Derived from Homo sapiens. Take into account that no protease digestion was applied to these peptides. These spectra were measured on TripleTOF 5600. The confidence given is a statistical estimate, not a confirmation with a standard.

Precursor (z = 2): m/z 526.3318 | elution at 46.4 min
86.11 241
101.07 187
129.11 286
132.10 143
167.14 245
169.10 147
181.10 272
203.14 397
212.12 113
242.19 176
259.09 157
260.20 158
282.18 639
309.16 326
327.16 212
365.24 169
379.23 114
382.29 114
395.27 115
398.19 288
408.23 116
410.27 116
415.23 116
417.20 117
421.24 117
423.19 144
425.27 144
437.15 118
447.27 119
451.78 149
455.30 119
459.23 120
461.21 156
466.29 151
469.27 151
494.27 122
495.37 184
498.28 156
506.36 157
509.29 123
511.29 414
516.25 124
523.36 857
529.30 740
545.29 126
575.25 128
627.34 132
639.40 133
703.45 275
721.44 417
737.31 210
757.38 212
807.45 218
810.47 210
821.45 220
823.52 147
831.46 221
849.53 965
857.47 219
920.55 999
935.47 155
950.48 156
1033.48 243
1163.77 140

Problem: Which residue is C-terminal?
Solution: L/I, that is, leucine or isoleucine.

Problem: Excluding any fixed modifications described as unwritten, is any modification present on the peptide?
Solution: Nope.

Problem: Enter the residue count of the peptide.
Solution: Number of residues: 10.

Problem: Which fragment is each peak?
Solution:
132.10  y1 +L
203.14  y2 +A
529.30  y5 +PTQ
810.47  y8 +PAL
242.19  b2 +KL
410.27  b4 +PA
523.36  b5 +L
849.53  b8 +PTQ
425.27  b8++
920.55  b9 +A
415.23  y4-NH3
511.29  y5-H2O
703.45  b7-H2O
451.78  b9-H2O++
495.37  a5
282.18  LPA internal
101.07  immonium Q

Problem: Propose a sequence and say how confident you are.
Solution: {"KLPALPTQAL": "95%"}

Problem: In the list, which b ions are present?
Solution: b2, b4, b5, b8 and b9.

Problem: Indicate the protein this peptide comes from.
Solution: FERM domain-containing protein 4A (FRMD4A, Q9P2Q2), residues 165 to 174.

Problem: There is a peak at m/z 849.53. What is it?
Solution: Assignment for m/z 849.53: b8, i.e. the first 8 residues (KLPALPTQ), charge 1+.